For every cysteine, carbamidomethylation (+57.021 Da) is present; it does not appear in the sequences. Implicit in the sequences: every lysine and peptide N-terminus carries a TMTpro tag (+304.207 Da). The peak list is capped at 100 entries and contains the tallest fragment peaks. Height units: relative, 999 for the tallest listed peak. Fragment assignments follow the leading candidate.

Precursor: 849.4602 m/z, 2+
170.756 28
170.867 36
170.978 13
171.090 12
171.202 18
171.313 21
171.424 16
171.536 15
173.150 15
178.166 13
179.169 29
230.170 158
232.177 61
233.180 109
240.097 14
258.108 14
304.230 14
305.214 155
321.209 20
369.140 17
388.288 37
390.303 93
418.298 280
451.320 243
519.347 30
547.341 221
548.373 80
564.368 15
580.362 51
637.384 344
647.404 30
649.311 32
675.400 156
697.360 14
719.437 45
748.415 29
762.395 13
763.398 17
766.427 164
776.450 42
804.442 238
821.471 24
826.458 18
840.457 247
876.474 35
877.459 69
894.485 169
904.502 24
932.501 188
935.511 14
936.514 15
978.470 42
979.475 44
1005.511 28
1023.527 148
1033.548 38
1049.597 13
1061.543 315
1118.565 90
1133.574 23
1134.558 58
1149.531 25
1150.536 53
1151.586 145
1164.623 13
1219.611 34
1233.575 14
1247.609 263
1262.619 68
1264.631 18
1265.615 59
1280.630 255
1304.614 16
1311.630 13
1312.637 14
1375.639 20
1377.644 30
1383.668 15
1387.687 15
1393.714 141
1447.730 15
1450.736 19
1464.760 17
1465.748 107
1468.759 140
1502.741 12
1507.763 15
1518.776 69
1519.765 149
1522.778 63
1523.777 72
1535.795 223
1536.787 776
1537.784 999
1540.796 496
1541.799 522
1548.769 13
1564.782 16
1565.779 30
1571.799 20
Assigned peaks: y1 (451.320); y2 (580.362); y3 (637.384); y4 (766.427); y5 (894.485); y6 (1023.527); y7 (1151.586); y8 (1280.630); b1 (418.298); b2 (547.341); b3 (675.400); b4 (804.442); b5 (932.501); b6 (1061.543); b7 (1118.565); b8 (1247.609); y4-H2O (748.415); y5-H2O (876.474); y5-NH3 (877.459); y6-H2O (1005.511); y7-H2O (1133.574); y7-NH3 (1134.558); y8-H2O (1262.619); a1 (390.303); a2 (519.347); a3 (647.404); a4 (776.450); a5 (904.502); a6 (1033.548); a8 (1219.611); precursor-H2O 2+ (840.457); internal EQ-H2O (240.097); internal EQ (258.108); tag ion (305.214)
Ranking:
- LEQEQEGEK, probability 99%
Molecular formula: C60[13C]14H122N14[15N]4O26 | Share of listed intensity explained: 45% | Cleavages seen: 8 of 8 | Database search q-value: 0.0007 | Source protein: Beta-adducin (Add2, Q9QYB8) | Position in protein: 577-585 | Observed mass: 1696.906 Da

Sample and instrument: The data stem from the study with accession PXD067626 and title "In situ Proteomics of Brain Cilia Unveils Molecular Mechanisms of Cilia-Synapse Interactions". The sample under study is from Mus musculus. Conditions of this sample: extract: streptavidin-enriched biotinylated proteins; fraction: fraction 1. The peptides result from digestion with trypsin. Fragmentation technique: HCD.